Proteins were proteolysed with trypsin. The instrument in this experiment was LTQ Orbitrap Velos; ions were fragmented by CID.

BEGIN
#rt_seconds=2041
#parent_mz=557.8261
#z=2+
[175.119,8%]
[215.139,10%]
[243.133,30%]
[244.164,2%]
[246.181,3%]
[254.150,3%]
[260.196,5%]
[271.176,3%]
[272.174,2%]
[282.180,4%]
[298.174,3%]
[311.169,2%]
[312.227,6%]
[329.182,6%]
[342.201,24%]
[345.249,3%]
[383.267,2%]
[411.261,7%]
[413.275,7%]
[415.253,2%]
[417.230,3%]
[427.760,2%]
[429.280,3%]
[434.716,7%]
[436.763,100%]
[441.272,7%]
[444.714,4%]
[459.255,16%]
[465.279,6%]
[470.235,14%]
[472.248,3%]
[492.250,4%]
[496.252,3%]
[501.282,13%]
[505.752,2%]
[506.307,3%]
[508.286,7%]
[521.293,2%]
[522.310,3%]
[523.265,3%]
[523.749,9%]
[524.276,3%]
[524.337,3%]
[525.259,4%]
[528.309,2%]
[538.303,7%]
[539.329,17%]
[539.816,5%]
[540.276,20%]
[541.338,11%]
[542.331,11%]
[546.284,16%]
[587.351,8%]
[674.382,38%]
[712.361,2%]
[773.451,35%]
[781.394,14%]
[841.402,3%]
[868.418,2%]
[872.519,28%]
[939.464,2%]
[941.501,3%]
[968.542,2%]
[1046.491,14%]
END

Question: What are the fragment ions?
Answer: y5 at 459.255, y6 +K at 587.351, y7 +S at 674.382, y8 +V at 773.451, y9 +V at 872.519, y9(2+) at 436.763, y10(2+) +E at 501.282, b2 +IE at 243.133, b3 +V at 342.201, b4 +V at 441.272, b10 at 968.542, y7-17(2+) at 329.182, y9-18(2+) at 427.760, a2 at 215.139, a4 at 413.275

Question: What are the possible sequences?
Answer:
- IEVVSKPSGAK [99%]

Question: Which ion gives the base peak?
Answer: m/z 436.763 is y9(2+): the last 9 residues (VVSKPSGAK), charge 2+.

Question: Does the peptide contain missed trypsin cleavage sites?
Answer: There are none.

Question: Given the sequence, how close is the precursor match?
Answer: The m/z calculates to 557.8270, so the error is -1.5 ppm.

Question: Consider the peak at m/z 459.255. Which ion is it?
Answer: The identity of the m/z 459.255 peak is y5: the last 5 residues (PSGAK), charge 1+.